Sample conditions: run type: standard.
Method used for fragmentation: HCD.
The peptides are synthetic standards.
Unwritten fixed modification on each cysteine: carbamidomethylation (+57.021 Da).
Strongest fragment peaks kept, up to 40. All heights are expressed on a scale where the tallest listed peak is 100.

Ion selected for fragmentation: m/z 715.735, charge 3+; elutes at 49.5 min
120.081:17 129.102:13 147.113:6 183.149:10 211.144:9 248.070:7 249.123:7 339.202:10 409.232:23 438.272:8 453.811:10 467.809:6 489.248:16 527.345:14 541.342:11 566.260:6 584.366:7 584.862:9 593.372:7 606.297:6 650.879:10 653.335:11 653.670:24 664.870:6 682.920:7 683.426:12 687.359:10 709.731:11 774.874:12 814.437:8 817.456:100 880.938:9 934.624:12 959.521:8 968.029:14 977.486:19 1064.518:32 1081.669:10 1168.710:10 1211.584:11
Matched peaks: 147.113 y1, 817.456 y7, 409.232 y7²⁺, 977.486 y8, 489.248 y8²⁺, 1064.518 y9, 1211.584 y10, 606.297 y10²⁺, 968.029 y17²⁺, 211.144 b2, 339.202 b3, 438.272 b4, 467.809 b9²⁺, 1081.669 b10, 541.342 b10²⁺, 1168.710 b11, 584.862 b11²⁺, 664.870 b12²⁺, 129.102 y1-H2O, 959.521 y17-NH3²⁺, 183.149 a2, 709.731 prec-H2O³⁺, 248.070 int. SC, 120.081 Imm-F
Peptide call: PLQVKVVGLFSCPNFQIAK [90%]
Intensity explained: 69%; Bonds covered: 8 of 18; Measured neutral mass: 2144.183 Da